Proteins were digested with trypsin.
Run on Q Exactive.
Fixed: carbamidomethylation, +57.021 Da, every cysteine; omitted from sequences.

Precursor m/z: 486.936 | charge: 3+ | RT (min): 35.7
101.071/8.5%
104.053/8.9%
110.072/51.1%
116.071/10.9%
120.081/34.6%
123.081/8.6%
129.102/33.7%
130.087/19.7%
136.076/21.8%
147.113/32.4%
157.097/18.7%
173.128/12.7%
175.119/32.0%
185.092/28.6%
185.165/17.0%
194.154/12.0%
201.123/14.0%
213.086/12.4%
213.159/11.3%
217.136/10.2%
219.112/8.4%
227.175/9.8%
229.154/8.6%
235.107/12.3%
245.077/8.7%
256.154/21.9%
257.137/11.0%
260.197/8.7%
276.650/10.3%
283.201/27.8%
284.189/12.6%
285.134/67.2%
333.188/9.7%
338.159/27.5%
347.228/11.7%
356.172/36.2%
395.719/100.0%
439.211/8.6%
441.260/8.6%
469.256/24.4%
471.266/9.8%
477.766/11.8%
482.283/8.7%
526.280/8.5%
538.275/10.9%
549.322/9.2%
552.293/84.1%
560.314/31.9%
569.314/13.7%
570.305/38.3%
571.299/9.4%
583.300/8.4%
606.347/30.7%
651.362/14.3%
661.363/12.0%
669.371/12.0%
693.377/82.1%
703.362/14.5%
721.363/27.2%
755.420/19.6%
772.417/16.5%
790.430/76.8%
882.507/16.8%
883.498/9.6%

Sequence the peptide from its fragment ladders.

The precursor has m/z 486.936 and charge 3+, which gives a neutral mass of 1457.786 Da.

The y ions, taken from the C-terminus, build up from water plus a proton (19.018):
y1 147.113: +128.095 = K
y2 260.197: +113.084 = L/I
y3 347.228: +87.031 = S
y5 549.322: +202.094 = a gap that fits A + M, or T + T (order open)
y6 606.347: +57.025 = G
y7 693.377: +87.030 = S
y8 790.430: +97.053 = P
What remains between the final y ion and the whole peptide (MH+)? 668.36 = an unread stretch

Series: b; read from: N-terminus; start: a proton (1.007):
b2 285.134: +284.127 = a gap that fits F + H (order open)
b3 356.172: +71.038 = A
b4 469.256: +113.084 = L/I
b5 570.305: +101.049 = T
b6 669.371: +99.066 = V

Together the steps give (284.127 Da)ALTVPSG(202.094 Da)SLK, with each open stretch written as its mass. L is written for L/I.

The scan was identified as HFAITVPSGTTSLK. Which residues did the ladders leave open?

HF weighs 284.127, for the gap of 284.127.
TT weighs 202.095, for the gap of 202.094.
Whole peptide: calculated 1457.788 Da, measured 1457.786.

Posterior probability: 0.99
Peak labels: [(395.72, "y8²⁺"), (552.29, "b5-H2O"), (693.38, "y7"), (790.43, "y8"), (285.13, "b2"), (110.07, "immonium H"), (570.31, "b5"), (356.17, "b3"), (120.08, "immonium F"), (129.10, "y1-H2O"), (147.11, "y1"), (606.35, "y6"), (185.09, "internal-PS"), (338.16, "b3-H2O"), (469.26, "b4"), (130.09, "y1-NH3"), (157.10, "internal-PS-CO"), (772.42, "y8-H2O"), (651.36, "b6-H2O"), (201.12, "internal-TV"), (173.13, "internal-TV-CO"), (669.37, "b6"), (347.23, "y3"), (257.14, "a2"), (276.65, "b5-H2O²⁺"), (549.32, "y5"), (260.20, "y2"), (441.26, "a4"), (219.11, "internal-FA")]